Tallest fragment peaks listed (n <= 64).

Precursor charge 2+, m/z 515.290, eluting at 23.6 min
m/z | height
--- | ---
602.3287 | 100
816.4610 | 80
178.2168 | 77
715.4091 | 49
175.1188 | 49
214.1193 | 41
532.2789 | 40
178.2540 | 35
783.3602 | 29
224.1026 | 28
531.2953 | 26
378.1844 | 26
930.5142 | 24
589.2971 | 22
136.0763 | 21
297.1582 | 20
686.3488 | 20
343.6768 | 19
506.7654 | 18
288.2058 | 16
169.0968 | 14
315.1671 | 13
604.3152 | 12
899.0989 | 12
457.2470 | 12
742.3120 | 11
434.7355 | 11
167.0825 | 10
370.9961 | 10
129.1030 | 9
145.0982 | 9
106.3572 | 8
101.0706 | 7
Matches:
1. VNTLANELR (confident)
Chemical formula: C43H76N14O15
Theoretical neutral mass: 1028.5615 Da
Cleavages seen: 7 of 8
Order not shown by the fragments: N6-E7
Ions assigned: y1 (175.1188), y2 (288.2058), y4 (531.2953), y5 (602.3287), y6 (715.4091), y7 (816.4610), y8 (930.5142), b2 (214.1193), b3 (315.1671), y8-NH3 2+ (457.2470), b3-H2O (297.1582), parent-NH3 2+ (506.7654)

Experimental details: The analysed material came from Pyropia haitanensis. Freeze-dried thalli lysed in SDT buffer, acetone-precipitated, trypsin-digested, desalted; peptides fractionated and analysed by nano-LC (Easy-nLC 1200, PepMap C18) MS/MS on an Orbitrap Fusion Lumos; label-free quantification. Sample conditions: material: thalli; treatment: hydrated (control). Protein digestion was performed with trypsin. Note that the data were acquired on Orbitrap Fusion Lumos with HCD fragmentation.